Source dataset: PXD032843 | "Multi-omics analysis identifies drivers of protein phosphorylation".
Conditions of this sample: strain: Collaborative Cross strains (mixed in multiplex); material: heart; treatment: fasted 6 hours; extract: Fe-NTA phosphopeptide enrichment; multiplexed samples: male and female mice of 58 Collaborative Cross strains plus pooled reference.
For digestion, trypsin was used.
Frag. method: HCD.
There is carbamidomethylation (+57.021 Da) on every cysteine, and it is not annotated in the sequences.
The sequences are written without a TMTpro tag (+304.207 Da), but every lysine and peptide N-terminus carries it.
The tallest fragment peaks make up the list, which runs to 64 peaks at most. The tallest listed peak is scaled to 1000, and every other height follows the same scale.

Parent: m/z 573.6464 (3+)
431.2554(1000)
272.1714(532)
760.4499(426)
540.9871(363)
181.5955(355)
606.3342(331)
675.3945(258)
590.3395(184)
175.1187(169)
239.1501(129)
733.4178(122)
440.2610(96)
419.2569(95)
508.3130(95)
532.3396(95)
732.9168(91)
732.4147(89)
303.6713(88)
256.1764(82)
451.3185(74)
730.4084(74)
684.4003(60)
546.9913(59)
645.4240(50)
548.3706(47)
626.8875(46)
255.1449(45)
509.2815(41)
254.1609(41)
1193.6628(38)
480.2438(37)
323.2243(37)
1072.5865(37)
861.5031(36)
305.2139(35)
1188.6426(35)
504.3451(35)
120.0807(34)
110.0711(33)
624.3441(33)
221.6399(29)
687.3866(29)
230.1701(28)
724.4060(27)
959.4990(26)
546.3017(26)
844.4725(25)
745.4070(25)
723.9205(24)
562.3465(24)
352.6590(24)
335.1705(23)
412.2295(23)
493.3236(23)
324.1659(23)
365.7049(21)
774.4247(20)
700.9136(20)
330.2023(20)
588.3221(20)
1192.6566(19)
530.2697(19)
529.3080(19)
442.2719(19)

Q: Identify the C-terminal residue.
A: R = arginine.

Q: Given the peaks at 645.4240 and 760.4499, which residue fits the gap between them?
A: Measured gap 115.0259 versus residue mass 115.0269: a match to aspartate (D).

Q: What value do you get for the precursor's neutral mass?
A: Mass (neutral) 1717.917 Da, computed as (m/z − 1.00728) × 3.

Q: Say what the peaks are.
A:
175.12 y1
272.17 y2
352.66 y6^2
480.24 y8^2
419.26 b1
532.34 b2
645.42 b3
760.45 b4
508.31 b6^2
254.16 y2-H2O
255.14 y2-NH3
412.23 y4-H3PO4
509.28 y5-H3PO4
606.33 y6-H3PO4
303.67 y6-H3PO4^2
861.50 y8-H3PO4
431.26 y8-H3PO4^2
675.39 b10-H3PO4^2
723.92 b11-H3PO4^2
504.35 a2
540.99 precursor-H3PO4^3
256.18 internal VR
305.21 cleaved tag

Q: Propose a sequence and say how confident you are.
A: NILDVRPPAS[Phospho]PR, probability 0.99

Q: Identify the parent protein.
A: Coronin-6 (Coro6, Q920M5), residues 409 to 420.

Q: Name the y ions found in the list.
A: y1, y2, y6 and y8.